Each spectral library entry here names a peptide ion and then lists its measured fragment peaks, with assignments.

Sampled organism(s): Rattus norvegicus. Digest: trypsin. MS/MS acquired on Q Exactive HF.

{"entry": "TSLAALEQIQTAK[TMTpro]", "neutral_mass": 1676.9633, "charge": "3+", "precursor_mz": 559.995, "peakList": [[110.071, 20], [115.086, 2], [116.071, 4], [119.049, 6], [120.081, 30], [136.076, 100], [143.081, 3], [145.097, 2], [157.133, 4], [158.092, 5], [159.091, 3], [161.092, 8, "a2"], [171.076, 3, "b2-H2O"], [173.128, 4], [175.119, 10], [185.128, 6], [189.087, 7, "b2"], [197.128, 4], [201.123, 3], [212.103, 4], [214.155, 3], [215.139, 2], [219.113, 11], [230.170, 7], [232.140, 37], [233.180, 3], [240.098, 6], [242.150, 4], [243.134, 4], [256.165, 5, "LAA internal"], [258.108, 6], [267.116, 10], [272.161, 7, "SLA internal"], [284.161, 12, "b3-H2O"], [286.139, 4], [302.171, 4, "b3"], [305.214, 12, "whole tag"], [323.225, 7], [325.187, 4], [325.677, 3], [347.167, 14], [353.181, 3, "LEQ-H2O internal"], [355.198, 3, "b4-H2O"], [371.192, 6, "LEQ internal"], [373.208, 4, "b4"], [387.187, 4], [388.289, 7], [406.262, 3], [418.298, 3], [426.234, 6, "b5-H2O"], [434.257, 31], [440.283, 6], [442.230, 3, "ALEQ internal"], [442.272, 3], [444.245, 6, "b5"], [451.320, 45, "y1"], [461.304, 3], [500.246, 3], [514.371, 3], [517.273, 22], [522.357, 31, "y2"], [532.378, 2], [539.319, 4, "b6-H2O"], [557.328, 3, "b6"], [574.295, 3], [581.325, 31], [605.394, 2, "y3-H2O"], [618.320, 71], [623.404, 33, "y3"], [626.351, 2], [628.305, 2], [638.347, 2], [640.363, 13], [650.347, 50], [667.355, 3], [668.357, 87, "b7-H2O"], [686.374, 3, "b7"], [716.426, 5], [721.421, 4], [731.349, 13], [733.453, 10, "y4-H2O"], [734.438, 10, "y4-NH3"], [739.431, 19], [749.362, 67], [749.416, 15], [751.463, 12, "y4"], [767.426, 53], [782.485, 3], [814.431, 3, "b8"], [846.537, 3, "y5-H2O"], [864.547, 3, "y5"], [894.412, 11], [902.494, 4], [912.424, 51], [930.489, 15], [956.605, 4], [1011.492, 3], [1093.665, 4], [1105.653, 5], [1421.840, 4]]}
Chance of being right: 99%

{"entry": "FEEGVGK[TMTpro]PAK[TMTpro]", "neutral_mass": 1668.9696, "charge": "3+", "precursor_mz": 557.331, "peakList": [[110.071, 35], [115.052, 2], [118.062, 3], [120.069, 4], [120.081, 73, "F immonium"], [136.076, 3], [141.102, 3], [157.097, 3], [175.119, 6], [186.092, 4], [187.071, 5], [230.170, 19], [232.177, 3], [233.180, 5], [240.134, 4], [241.082, 4], [249.123, 37, "a2"], [259.092, 3], [268.129, 4], [277.118, 27, "b2"], [283.683, 3], [298.103, 2, "EEG-H2O internal"], [304.211, 2], [305.215, 34, "whole tag"], [316.114, 3, "EEG internal"], [322.223, 2], [323.225, 52], [331.165, 2], [348.257, 3], [369.177, 3], [388.252, 4], [388.288, 37], [405.314, 3], [406.161, 3, "b3"], [436.255, 5], [440.283, 10], [451.320, 30, "y1"], [462.336, 4], [463.183, 4, "b4"], [490.331, 27], [501.336, 3], [508.342, 15], [518.326, 3], [522.357, 16, "y2"], [534.258, 3], [535.320, 2], [544.492, 2], [589.400, 4, "VGK[TMTpro] internal"], [604.405, 4, "y6^2"], [618.411, 4], [619.410, 100, "y3"], [634.319, 9], [637.398, 2], [641.338, 2], [645.401, 3], [646.422, 10, "GVGK[TMTpro] internal"], [695.713, 2], [757.453, 5], [775.463, 9], [801.885, 3], [837.434, 3], [941.476, 2], [948.597, 5], [951.606, 3], [952.499, 3], [952.612, 4], [953.613, 7], [962.019, 2], [1043.488, 3], [1051.713, 6, "y4"], [1088.548, 4], [1108.734, 32, "y5"], [1109.707, 6], [1118.020, 4], [1125.528, 2], [1127.037, 4], [1238.749, 4], [1264.823, 11, "y7"], [1375.854, 3, "y8-H2O"], [1393.865, 9, "y8"], [1606.783, 3], [1633.778, 3], [1747.881, 2], [1762.899, 5], [1773.884, 7], [1892.946, 3], [1898.975, 3], [1910.976, 7], [1914.000, 6], [1917.009, 4], [1923.981, 4], [1927.992, 14], [1930.004, 2], [2068.110, 11], [2236.078, 4], [2239.091, 4], [2241.086, 2], [2396.157, 6], [2403.176, 8], [2407.181, 6]]}
Chance of being right: 99%

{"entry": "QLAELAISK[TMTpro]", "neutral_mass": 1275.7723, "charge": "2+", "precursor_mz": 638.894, "peakList": [[110.071, 18], [119.049, 3], [120.081, 42], [136.076, 58], [141.066, 3], [155.081, 7], [157.133, 5], [167.093, 21], [169.097, 4], [169.133, 4], [175.119, 11], [185.128, 8], [196.144, 12], [197.128, 20], [198.124, 3], [200.103, 3], [201.087, 28], [214.155, 35, "a2"], [224.139, 10, "b2-H2O"], [225.123, 6, "b2-NH3"], [228.619, 5], [230.170, 13], [233.180, 4], [242.150, 24, "b2"], [243.134, 3], [262.151, 10], [268.166, 9], [270.109, 39], [283.144, 4], [295.176, 8, "b3-H2O"], [296.160, 17, "b3-NH3"], [305.214, 16, "whole tag"], [308.172, 5], [313.187, 22, "b3"], [314.171, 22, "LAE internal"], [323.225, 11], [341.182, 7], [369.176, 5], [385.208, 8, "AELA internal"], [388.288, 12], [396.224, 3], [397.208, 4], [424.219, 17, "b4-H2O"], [425.203, 21, "b4-NH3"], [427.256, 4, "LAEL internal"], [434.257, 27], [439.205, 8], [442.230, 14, "b4"], [451.320, 42, "y1"], [456.231, 17], [477.299, 7], [498.293, 4], [504.291, 5], [505.294, 58], [510.292, 4], [527.320, 3, "a5"], [537.349, 3], [538.288, 7, "b5-NH3"], [538.352, 100, "y2"], [552.289, 4], [555.314, 7, "b5"], [565.364, 8], [569.315, 25], [604.396, 2], [608.340, 7, "b6-H2O"], [609.322, 3, "b6-NH3"], [626.351, 4, "b6"], [651.436, 62, "y3"], [667.355, 5], [668.358, 70], [696.402, 4], [715.354, 5], [722.473, 67, "y4"], [732.379, 44], [750.401, 3], [835.557, 25, "y5"], [835.587, 3], [862.420, 6], [879.447, 47], [936.454, 3], [937.458, 32], [964.600, 11, "y6"], [978.516, 16], [1010.632, 3], [1035.637, 15, "y7"], [1036.528, 6], [1039.548, 3], [1073.599, 7], [1093.543, 7], [1103.651, 3], [1139.679, 9], [1148.617, 2], [1150.564, 16], [1210.710, 10], [1235.799, 3], [1247.617, 19], [1258.770, 7], [1316.745, 3], [1323.799, 3], [1341.756, 2]]}
Chance of being right: 99%

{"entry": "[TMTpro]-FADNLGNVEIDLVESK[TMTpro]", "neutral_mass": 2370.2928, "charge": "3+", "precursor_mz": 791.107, "peakList": [[110.071, 19], [120.081, 59, "F immonium"], [136.076, 17], [159.092, 7], [172.072, 6, "GN internal"], [175.119, 9], [197.128, 6], [201.123, 10, "VE-CO internal"], [229.118, 21, "VE internal"], [230.170, 17], [232.140, 17], [233.180, 7], [245.113, 7], [298.140, 6], [305.215, 19, "whole tag"], [323.225, 12], [340.151, 7, "EID-H2O internal"], [342.202, 6, "VEI internal"], [348.257, 6], [358.161, 7, "EID internal"], [387.097, 19], [388.288, 9], [402.233, 6], [404.283, 14], [418.299, 8], [446.757, 9], [451.320, 81, "y1"], [452.283, 10, "b1"], [459.247, 9], [500.181, 8], [518.325, 22], [523.321, 10, "b2"], [538.352, 62, "y2"], [548.373, 9], [552.368, 24], [566.347, 12], [636.299, 7], [638.347, 22, "b3"], [649.385, 13, "y3-H2O"], [665.394, 23], [665.452, 11], [667.395, 81, "y3"], [679.432, 9], [720.386, 6], [737.493, 6], [744.379, 6], [746.475, 9], [752.391, 91, "b4"], [766.464, 41, "y4"], [801.481, 7], [804.462, 12], [816.432, 10], [821.471, 11], [837.482, 6, "a5"], [851.536, 7], [865.473, 65, "b5"], [873.421, 8], [879.549, 11, "y5"], [888.512, 6], [892.507, 11], [893.510, 47], [905.466, 8, "b6-NH3"], [908.495, 7], [909.535, 8], [922.495, 53, "b6"], [963.501, 10], [968.541, 9], [972.493, 6], [992.579, 25], [994.576, 21, "y6"], [1008.542, 8, "a7"], [1019.512, 16, "b7-NH3"], [1021.644, 11], [1034.038, 6], [1036.538, 89, "b7"], [1048.587, 13], [1056.608, 7], [1057.608, 7], [1063.616, 18], [1075.621, 7], [1076.588, 5], [1107.669, 6, "y7"], [1118.582, 9, "b8-NH3"], [1135.608, 100, "b8"], [1136.521, 9], [1146.654, 11], [1164.662, 6], [1217.689, 22], [1235.705, 5], [1247.623, 18, "b9-NH3"], [1256.641, 6], [1264.650, 27, "b9"], [1363.731, 24], [1466.749, 9], [1475.734, 9, "b11-NH3"], [1478.759, 12], [1492.760, 10, "b11"], [1704.969, 8], [1805.911, 10], [1952.977, 11]]}
Chance of being right: 99%